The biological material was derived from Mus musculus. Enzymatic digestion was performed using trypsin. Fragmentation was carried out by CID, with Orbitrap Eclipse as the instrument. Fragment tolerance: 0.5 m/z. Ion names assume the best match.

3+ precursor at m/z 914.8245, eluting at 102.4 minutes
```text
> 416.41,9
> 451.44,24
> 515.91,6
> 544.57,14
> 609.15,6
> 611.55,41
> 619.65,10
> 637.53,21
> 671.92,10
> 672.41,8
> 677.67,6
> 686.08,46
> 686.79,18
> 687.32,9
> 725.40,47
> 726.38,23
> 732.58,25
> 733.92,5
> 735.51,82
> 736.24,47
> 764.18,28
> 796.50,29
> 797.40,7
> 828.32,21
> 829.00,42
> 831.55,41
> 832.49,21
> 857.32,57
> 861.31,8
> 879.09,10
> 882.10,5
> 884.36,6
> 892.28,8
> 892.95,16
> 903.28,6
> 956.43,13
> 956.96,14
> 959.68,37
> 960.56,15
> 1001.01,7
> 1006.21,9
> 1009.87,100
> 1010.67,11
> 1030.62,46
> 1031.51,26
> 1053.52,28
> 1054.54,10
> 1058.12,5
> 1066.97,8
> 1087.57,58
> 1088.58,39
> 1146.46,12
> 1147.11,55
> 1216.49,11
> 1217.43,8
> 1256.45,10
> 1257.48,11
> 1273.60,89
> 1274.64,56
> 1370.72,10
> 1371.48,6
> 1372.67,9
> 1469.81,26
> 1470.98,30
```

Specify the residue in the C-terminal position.
Lysine, K.

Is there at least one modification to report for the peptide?
Yes, specifically a TMTpro tag on the N-terminus, carbamidomethylation on C19 and a TMTpro tag on K20.

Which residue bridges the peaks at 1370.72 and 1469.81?
The gap equals 99.09 and corresponds to valine (V), which has a residue mass of 99.07.

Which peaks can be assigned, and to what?
y(1) = 451.44, b(8)^2 = 515.91, b(9)^2 = 544.57, y(7)^2 = 609.15, y(2) = 611.55, y(8)^2 = 637.53, b(11)^2 = 686.08, y(9)^2 = 686.79, y(3) = 725.40, y(3) 13C = 726.38, b(5) = 732.58, b(12)^2 = 735.51, b(13)^2 = 764.18, y(4) = 796.50, y(4) 13C = 797.40, y(11)^2 = 828.32, b(6) = 831.55, b(6) 13C = 832.49, y(12)^2 = 857.32, y(13)^2 = 892.28, y(14)^2 = 956.96, b(7) = 959.68, b(7) 13C = 960.56, y(15)^2 = 1006.21, b(17)^2 = 1009.87, b(8) = 1030.62, b(8) 13C = 1031.51, y(6) = 1053.52, y(6) 13C = 1054.54, b(18)^2 = 1066.97, b(9) = 1087.57, b(9) 13C = 1088.58, y(7) = 1216.49, y(7) 13C = 1217.43, y(8) = 1273.60, y(8) 13C = 1274.64, b(11) = 1370.72, y(9) = 1372.67, b(12) = 1469.81, b(12) 13C = 1470.98

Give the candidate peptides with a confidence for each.
- [TMTpro]-AGSVLVQAGPWVGYEQANC[Carbamidomethyl]K[TMTpro] 99%

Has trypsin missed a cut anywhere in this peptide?
No missed sites.

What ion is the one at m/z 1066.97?
At m/z 1066.97 the ion is b(18)^2, which denotes the first 18 residues (AGSVLVQAGPWVGYEQAN), charge 2+.

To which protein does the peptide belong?
Beta-crystallin B2 (Crybb2, P62696), residues 49 to 68.

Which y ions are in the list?
y1, y2, y3, y4, y6, y7, y8, y9, y11, y12, y13, y14 and y15.